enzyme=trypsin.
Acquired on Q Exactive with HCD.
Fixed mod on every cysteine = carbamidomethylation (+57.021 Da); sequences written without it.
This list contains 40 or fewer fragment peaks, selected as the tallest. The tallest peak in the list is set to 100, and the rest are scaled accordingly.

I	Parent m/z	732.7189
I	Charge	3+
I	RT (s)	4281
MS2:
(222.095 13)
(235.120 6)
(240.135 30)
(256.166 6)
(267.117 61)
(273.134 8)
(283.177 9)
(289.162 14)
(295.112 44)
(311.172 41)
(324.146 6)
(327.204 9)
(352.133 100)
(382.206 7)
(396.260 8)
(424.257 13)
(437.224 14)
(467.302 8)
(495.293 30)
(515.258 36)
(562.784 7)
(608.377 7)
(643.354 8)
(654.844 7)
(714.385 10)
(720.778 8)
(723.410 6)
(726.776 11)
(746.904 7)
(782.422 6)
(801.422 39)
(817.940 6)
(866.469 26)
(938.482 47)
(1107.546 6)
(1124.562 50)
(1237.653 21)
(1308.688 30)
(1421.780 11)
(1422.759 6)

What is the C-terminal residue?
Arginine [R].

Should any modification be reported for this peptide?
The answer is no.

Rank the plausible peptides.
{"MYGLPAAAIAIWHSAKPENR": "secure, 99%"}

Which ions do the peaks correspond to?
{"240.135": "internal-PAA", "256.166": "internal-AAI", "267.117": "a2", "289.162": "y2", "295.112": "b2", "311.172": "internal-PAAA", "324.146": "internal-WH", "327.204": "internal-AAAI", "352.133": "b3", "424.257": "internal-PAAAI", "495.293": "internal-PAAAIA", "515.258": "y4", "562.784": "y9²⁺", "643.354": "y5", "654.844": "y11²⁺", "714.385": "y6", "746.904": "y13²⁺", "782.422": "y14²⁺", "801.422": "y7", "817.940": "y15²⁺", "866.469": "y16²⁺", "938.482": "y8", "1124.562": "y9", "1237.653": "y10", "1308.688": "y11", "1421.780": "y12"}

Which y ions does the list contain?
y2, y4, y5, y6, y7, y8, y9, y10, y11, y12, y13, y14, y15 and y16.